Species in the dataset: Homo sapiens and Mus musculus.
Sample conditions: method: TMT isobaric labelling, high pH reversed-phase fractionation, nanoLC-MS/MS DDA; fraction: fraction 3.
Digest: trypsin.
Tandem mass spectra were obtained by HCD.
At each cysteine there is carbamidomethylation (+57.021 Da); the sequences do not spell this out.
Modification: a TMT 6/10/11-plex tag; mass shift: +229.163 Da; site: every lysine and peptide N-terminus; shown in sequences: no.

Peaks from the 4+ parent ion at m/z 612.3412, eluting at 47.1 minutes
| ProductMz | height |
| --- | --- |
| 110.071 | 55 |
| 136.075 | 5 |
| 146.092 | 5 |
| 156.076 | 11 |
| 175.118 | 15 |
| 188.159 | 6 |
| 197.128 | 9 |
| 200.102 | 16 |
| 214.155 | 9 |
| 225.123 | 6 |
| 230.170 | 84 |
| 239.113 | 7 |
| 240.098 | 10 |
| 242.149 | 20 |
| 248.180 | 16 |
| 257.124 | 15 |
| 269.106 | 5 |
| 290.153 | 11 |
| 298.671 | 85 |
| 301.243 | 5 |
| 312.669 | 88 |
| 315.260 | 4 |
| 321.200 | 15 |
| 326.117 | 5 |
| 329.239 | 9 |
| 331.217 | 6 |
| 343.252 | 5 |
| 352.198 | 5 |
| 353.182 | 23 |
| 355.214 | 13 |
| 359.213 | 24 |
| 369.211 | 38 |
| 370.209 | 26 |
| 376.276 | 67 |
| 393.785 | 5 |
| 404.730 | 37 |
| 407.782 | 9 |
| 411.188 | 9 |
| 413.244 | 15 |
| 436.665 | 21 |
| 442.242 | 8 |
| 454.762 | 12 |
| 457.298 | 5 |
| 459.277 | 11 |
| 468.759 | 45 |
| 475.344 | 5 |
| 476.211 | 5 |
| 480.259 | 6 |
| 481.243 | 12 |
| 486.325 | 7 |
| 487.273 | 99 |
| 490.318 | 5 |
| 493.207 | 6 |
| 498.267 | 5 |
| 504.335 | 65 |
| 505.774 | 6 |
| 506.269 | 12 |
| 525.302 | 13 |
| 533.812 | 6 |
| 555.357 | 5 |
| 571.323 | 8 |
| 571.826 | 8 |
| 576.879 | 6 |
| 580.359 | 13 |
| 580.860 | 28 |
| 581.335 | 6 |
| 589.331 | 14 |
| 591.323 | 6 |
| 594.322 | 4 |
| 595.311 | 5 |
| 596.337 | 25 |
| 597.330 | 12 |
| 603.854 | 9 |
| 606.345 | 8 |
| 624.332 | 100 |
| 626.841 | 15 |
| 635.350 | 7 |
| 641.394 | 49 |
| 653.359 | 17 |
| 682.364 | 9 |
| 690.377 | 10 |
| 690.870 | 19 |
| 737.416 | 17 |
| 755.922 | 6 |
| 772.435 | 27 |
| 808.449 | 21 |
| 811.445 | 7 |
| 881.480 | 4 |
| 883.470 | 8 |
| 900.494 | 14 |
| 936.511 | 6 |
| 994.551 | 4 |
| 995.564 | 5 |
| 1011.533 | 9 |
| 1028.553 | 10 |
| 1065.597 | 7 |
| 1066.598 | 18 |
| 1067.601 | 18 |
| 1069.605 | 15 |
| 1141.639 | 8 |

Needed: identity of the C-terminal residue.
Lysine (K).

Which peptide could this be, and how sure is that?
  EQHLAQLQQLQQMHQK: confident, 99%

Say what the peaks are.
376.28: y1, 504.34: y2, 641.39: y3, 321.20: y3²⁺, 772.44: y4, 900.49: y5, 1028.55: y6, 1141.64: y7, 571.32: y7²⁺, 635.35: y8²⁺, 755.92: y10²⁺, 359.21: b1, 487.27: b2, 624.33: b3, 312.67: b3²⁺, 737.42: b4, 369.21: b4²⁺, 808.45: b5, 404.73: b5²⁺, 936.51: b6, 468.76: b6²⁺, 525.30: b7²⁺, 589.33: b8²⁺, 653.36: b9²⁺, 486.33: y2-H2O, 883.47: y5-NH3, 442.24: y5-NH3²⁺, 1011.53: y6-NH3, 506.27: y6-NH3²⁺, 626.84: y8-NH3²⁺, 690.87: y9-NH3²⁺, 811.45: y11-NH3²⁺, 331.22: a1, 459.28: a2, 596.34: a3, 200.10: internal AQ, 214.16: internal QL-CO, 242.15: internal QL, 257.12: internal QQ, 269.11: internal MH, 370.21: internal QLQ, 498.27: internal QLQQ, 110.07: immonium H, 230.17: whole tag, 571.83: y7²⁺ M+1

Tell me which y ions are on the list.
y1, y2, y3, y4, y5, y6, y7, y8 and y10.

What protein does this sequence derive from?
YLP motif-containing protein 1 (YLPM1, P49750, Homo sapiens), residues 55 to 70 (other genes whose proteins hold it: 1).